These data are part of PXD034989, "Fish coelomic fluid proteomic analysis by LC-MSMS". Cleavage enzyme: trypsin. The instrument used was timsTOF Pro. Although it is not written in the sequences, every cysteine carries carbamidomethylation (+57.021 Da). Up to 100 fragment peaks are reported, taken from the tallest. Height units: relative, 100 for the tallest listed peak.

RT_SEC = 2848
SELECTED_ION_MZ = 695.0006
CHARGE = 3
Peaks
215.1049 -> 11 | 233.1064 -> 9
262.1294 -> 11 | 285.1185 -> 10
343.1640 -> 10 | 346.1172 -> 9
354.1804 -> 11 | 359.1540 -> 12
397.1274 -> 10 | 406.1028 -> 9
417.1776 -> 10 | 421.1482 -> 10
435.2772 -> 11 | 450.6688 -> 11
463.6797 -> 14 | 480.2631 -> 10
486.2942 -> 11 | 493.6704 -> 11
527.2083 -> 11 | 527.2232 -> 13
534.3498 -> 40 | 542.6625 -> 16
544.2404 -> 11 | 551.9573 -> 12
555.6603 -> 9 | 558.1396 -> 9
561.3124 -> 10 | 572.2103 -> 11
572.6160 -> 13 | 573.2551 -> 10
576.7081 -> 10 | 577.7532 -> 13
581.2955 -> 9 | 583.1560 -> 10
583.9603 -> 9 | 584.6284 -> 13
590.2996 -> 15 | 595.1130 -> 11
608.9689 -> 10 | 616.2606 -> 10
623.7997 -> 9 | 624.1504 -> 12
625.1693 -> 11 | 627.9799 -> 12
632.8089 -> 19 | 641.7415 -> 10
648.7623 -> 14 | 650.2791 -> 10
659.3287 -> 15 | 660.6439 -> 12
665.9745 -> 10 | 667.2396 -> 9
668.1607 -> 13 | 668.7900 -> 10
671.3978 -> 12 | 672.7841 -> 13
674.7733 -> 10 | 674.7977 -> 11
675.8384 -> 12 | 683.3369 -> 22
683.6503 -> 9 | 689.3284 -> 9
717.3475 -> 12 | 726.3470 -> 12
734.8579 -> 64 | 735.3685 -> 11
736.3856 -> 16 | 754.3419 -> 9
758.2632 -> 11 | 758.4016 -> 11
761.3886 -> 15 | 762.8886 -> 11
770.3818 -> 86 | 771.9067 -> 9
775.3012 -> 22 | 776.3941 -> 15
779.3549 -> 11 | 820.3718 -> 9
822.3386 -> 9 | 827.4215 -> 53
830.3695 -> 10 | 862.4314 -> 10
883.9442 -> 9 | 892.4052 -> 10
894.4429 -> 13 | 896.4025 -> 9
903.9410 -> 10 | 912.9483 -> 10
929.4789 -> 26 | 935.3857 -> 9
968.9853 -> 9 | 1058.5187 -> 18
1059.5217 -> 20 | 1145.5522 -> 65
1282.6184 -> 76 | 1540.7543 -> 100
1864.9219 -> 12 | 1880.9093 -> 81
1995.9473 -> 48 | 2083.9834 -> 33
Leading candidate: SDGGNLASVHSEEEHVFLR (confident)
Chemical formula: C88H135N27O32 | Monoisotopic mass: 2081.9766 Da | Error: +1.6 ppm | Bonds covered: 12 of 18 | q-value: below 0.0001 | Measured neutral mass: 2081.980 Da
Annotation: {"435.2772": "y(3)", "527.2083": "b(6)-NH3", "534.3498": "y(4)", "544.2404": "b(6)", "577.7532": "b(12) 2+", "632.8089": "y(10)-H2O 2+", "671.3978": "y(5)", "689.3284": "p-NH3 3+", "726.3470": "y(12)-NH3 2+", "734.8579": "y(12) 2+", "761.3886": "y(13)-H2O 2+", "770.3818": "y(13) 2+", "883.9442": "y(15) 2+", "903.9410": "y(16)-NH3 2+", "929.4789": "y(7)", "1058.5187": "y(8)", "1059.5217": "y(8) M+1", "1145.5522": "y(9)", "1282.6184": "y(10)", "1880.9093": "y(17)", "1995.9473": "y(18)"}